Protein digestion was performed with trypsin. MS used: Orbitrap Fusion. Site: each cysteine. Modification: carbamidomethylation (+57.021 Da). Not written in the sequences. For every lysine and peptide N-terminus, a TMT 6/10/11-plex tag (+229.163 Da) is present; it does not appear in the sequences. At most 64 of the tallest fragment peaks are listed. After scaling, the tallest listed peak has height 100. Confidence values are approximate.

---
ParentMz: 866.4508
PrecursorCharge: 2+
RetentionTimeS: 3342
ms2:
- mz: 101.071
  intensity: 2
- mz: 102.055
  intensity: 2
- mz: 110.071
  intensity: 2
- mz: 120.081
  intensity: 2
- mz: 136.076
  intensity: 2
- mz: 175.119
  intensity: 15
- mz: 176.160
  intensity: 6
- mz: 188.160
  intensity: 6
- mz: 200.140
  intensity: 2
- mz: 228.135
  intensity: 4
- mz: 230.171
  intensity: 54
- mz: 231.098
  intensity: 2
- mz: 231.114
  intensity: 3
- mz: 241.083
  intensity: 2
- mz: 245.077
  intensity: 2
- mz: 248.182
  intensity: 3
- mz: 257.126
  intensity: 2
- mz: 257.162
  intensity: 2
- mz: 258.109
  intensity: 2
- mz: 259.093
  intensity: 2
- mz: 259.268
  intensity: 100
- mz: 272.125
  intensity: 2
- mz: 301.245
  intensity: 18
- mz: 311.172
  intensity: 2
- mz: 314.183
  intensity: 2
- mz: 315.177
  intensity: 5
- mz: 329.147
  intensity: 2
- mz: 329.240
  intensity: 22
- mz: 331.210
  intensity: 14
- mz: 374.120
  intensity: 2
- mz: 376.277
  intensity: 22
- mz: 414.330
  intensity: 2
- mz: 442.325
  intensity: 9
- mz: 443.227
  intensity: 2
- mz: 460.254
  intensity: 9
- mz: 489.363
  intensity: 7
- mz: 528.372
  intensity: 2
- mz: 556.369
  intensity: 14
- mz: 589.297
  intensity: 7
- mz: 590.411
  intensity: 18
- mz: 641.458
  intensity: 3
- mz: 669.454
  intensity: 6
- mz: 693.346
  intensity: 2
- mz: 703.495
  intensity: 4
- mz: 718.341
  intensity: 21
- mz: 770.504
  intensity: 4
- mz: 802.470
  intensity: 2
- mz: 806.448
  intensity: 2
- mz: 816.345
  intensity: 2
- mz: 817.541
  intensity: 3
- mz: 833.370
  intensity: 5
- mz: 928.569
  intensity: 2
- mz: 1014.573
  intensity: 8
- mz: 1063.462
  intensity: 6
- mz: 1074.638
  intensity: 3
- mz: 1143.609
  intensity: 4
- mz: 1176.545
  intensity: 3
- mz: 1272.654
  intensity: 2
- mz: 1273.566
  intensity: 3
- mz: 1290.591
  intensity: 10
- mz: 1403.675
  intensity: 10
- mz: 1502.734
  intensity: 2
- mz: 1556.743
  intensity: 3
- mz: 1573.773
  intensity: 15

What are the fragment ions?
102.06 immonium E | 175.12 y1 | 230.17 cleaved tag | 257.16 y2-NH3 | 301.25 a1 | 314.18 y3-NH3 | 329.24 b1 | 331.21 y3 | 374.12 int. EDE | 414.33 a2 | 442.33 b2 | 443.23 y4-NH3 | 460.25 y4 | 528.37 a3 | 556.37 b3 | 589.30 y5 | 641.46 a4 | 669.45 b4 | 718.34 y6 | 770.50 b5 | 816.35 y7-NH3 | 833.37 y7 | 1014.57 b7 | 1063.46 y9 | 1143.61 b8 | 1176.55 y10 | 1272.65 b9 | 1273.57 y11-NH3 | 1290.59 y11 | 1403.68 y12

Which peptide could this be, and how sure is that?
1. VINLTEDEEEGVR [0.99]

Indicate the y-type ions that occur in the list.
y1, y3, y4, y5, y6, y7, y9, y10, y11 and y12.